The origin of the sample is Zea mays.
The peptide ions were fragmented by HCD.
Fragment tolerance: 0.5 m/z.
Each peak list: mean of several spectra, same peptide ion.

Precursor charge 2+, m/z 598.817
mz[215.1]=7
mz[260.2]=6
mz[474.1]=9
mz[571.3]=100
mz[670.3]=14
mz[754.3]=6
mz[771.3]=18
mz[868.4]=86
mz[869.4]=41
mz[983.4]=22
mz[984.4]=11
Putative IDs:
  VNDPTVPLADR 99%
Mods: none | Calculated mass: 1195.6197 Da | Bond coverage: 6 of 10 | Protein: Probable bifunctional methylthioribulose-1-phosphate dehydratase/enolase-phosphatase E1 (B4G0F3) | Taxon: Zea mays | Order not shown by the fragments: V1-N2, L8-R11
Fragment assignments:
- 474.1: y4
- 571.3: y5
- 670.3: y6
- 771.3: y7
- 868.4: y8
- 983.4: y9
- 754.3: y7-NH3
- 869.4: y8 13C
- 984.4: y9 13C